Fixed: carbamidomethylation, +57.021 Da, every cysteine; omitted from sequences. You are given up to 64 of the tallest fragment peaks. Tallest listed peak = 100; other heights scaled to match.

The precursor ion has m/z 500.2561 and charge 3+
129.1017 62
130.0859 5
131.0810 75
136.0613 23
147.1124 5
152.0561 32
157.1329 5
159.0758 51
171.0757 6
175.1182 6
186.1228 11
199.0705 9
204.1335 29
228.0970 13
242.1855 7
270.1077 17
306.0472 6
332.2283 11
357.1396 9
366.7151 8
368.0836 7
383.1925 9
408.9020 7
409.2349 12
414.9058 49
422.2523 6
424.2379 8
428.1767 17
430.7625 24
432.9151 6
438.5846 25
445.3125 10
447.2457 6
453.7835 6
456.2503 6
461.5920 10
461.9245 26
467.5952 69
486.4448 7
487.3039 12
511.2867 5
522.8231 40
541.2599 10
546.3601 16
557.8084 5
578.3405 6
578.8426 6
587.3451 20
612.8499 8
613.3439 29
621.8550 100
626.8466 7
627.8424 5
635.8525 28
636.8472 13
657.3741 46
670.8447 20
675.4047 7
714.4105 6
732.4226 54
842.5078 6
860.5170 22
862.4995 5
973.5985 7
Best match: SAS[+79.9663]EAIKGETLKGK, probability 99%
Formula: C60H108N17O25P | Calculated monoisotopic mass: 1497.7440 Da | Mass error: +1.7 ppm | Backbone bonds with an ion: 12 of 13 | Order taken from the database: S1-A2
Peak labels: y1-H2O = 129.10, y1-NH3 = 130.09, a2 = 131.08, y1 = 147.11, b2 = 159.08, y2-H2O = 186.12, y2 = 204.13, b3-H3PO4 = 228.10, int(IK) = 242.19, y3 = 332.23, b4-H3PO4 = 357.14, y7^2 = 366.72, int(AS[+79.9663]E) = 368.08, y8-NH3^2 = 422.25, b5-H3PO4 = 428.18, y8^2 = 430.76, y4 = 445.31, p-H3PO4^3 = 467.60, y9^2 = 487.30, y10^2 = 522.82, b6-H3PO4 = 541.26, y5 = 546.36, y11-H2O^2 = 578.34, y11-H2O^2 13C = 578.84, y11^2 = 587.35, y12-H3PO4^2 = 621.86, b13-H3PO4^2 = 627.84, y12^2 = 670.84, y6 = 675.40, y7-H2O = 714.41, y7 = 732.42, y8-H2O = 842.51, y8 = 860.52, y9 = 973.60

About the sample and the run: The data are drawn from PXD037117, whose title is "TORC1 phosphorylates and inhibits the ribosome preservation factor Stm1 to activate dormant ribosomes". Organisms in this study: Saccharomyces cerevisiae and Homo sapiens. The sample: extract: phosphopeptides (Fe(III)-IMAC enrichment). The instrument in this experiment was Orbitrap Fusion Lumos.